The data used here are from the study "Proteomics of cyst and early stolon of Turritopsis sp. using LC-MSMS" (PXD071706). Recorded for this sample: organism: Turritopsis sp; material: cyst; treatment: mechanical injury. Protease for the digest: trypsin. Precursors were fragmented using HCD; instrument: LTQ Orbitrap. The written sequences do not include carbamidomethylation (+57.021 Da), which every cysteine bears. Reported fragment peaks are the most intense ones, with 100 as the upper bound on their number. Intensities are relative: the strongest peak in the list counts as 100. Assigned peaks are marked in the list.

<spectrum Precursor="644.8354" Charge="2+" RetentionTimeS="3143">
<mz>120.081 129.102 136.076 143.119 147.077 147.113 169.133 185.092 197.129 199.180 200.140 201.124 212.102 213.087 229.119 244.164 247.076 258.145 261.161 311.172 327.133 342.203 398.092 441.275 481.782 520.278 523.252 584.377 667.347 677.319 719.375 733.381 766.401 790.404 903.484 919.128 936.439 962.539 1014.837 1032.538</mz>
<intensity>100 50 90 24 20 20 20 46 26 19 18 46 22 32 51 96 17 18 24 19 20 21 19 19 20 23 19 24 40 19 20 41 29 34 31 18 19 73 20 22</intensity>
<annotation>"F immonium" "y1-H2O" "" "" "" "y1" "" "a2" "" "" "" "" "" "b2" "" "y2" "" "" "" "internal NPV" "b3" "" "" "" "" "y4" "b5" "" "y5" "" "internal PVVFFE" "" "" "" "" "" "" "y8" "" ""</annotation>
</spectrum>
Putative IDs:
- DPNPVVFFEPK (99%)
Modified residues: none
Chemical formula: C62H89N13O17
Monoisotopic mass: 1287.6499 Da
Error: +4.9 ppm
Explained intensity: 43%
Cleavages seen: 7 of 10
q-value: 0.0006
Neutral mass: 1287.656 Da
Order not shown by the fragments: D1-P2, P4-V5, F8-E9